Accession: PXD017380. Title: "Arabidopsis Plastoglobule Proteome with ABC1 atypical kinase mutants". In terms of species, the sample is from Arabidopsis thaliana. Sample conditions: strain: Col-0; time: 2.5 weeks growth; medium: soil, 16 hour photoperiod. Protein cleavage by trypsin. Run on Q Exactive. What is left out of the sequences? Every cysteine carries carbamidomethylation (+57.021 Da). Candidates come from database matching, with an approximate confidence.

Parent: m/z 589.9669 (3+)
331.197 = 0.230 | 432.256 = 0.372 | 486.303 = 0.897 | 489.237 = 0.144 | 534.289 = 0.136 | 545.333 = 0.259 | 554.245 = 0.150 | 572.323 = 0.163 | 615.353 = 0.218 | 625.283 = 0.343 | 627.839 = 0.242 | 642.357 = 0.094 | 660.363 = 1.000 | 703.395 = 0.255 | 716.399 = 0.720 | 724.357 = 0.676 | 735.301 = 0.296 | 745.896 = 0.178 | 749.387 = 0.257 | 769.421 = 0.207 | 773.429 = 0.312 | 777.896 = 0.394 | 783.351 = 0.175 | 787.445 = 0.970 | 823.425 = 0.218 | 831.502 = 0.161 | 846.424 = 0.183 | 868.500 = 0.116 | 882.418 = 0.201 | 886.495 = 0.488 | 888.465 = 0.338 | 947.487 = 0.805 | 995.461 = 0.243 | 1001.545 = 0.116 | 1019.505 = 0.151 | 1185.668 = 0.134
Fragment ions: y3 +SPK (331.197), y5 +IT (545.333), y6 +D (660.363), y7 +L (773.429), y8 +D (888.465), y9 +M (1019.505), b7 (749.387), b9 +MD (995.461), y6-H2O (642.357)
Best hit: FLKESGSMDLDITSPK 0.90
Modifications: none
Calculated mass: 1766.8761 Da
Precursor error: +1.6 ppm
Stretches of unproven order: F1-S7, I12-T13, S14-K16